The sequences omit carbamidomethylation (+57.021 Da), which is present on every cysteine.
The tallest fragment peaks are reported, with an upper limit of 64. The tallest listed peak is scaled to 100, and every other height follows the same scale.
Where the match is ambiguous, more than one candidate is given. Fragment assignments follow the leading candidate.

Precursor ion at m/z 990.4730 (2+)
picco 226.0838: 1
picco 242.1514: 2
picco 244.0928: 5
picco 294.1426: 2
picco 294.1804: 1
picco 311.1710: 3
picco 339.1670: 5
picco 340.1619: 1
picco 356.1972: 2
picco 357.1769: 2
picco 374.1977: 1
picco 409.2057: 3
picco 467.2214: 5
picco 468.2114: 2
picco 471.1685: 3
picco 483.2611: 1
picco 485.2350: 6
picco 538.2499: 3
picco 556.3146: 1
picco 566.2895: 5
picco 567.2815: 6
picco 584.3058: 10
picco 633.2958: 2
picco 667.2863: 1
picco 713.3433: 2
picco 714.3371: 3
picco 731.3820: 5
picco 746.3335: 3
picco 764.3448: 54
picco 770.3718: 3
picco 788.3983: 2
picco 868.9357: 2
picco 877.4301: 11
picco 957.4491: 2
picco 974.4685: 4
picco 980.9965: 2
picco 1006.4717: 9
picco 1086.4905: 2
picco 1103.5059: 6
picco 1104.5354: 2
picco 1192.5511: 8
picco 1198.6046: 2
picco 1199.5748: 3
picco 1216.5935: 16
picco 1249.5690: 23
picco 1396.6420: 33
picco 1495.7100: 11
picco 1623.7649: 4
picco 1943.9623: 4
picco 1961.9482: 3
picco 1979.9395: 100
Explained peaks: 294.1804 = y_2 +FK; 409.2057 = y_3 +D; 538.2499 = y_4 +E; 667.2863 = y_5 +E; 764.3448 = y_6 +P; 877.4301 = y_7 +I; 1006.4717 = y_8 +E; 1192.5511 = y_9 +W; 1249.5690 = y_10 +G; 1396.6420 = y_11 +F; 1495.7100 = y_12 +V; 1623.7649 = y_13 +Q; 868.9357 = y_14++ +I; 244.0928 = b_2 +EN; 357.1769 = b_3 +I; 485.2350 = b_4 +Q; 584.3058 = b_5 +V; 788.3983 = b_7 +FG; 974.4685 = b_8 +W; 1103.5059 = b_9 +E; 1216.5935 = b_10 +I; 746.3335 = y_6-H2O; 226.0838 = b_2-H2O; 339.1670 = b_3-H2O; 467.2214 = b_4-H2O; 468.2114 = b_4-NH3; 566.2895 = b_5-H2O; 567.2815 = b_5-NH3; 714.3371 = b_6-NH3; 957.4491 = b_8-NH3; 1086.4905 = b_9-NH3; 1199.5748 = b_10-NH3; 1979.9395 = precursor; 242.1514 = internal-IQ; 471.1685 = internal-PEED
Sequence: ENIQVFGWEIPEEDFK
Reliability: firm
Precursor mass error: +0.1 ppm; Bond coverage: 13 of 15; Observed mass: 1978.931 Da

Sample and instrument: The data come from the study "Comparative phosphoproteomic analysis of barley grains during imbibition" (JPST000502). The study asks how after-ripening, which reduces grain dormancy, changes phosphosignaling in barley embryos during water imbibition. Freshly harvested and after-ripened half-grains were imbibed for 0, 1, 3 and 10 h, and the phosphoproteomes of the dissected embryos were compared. Conditions of this sample: organism: Hordeum vulgare; strain: Golden Promise; material: embryo; extract: phosphopeptide enrichment (HAMMOC, titania). Digested with trypsin. Data acquired on TripleTOF 5600.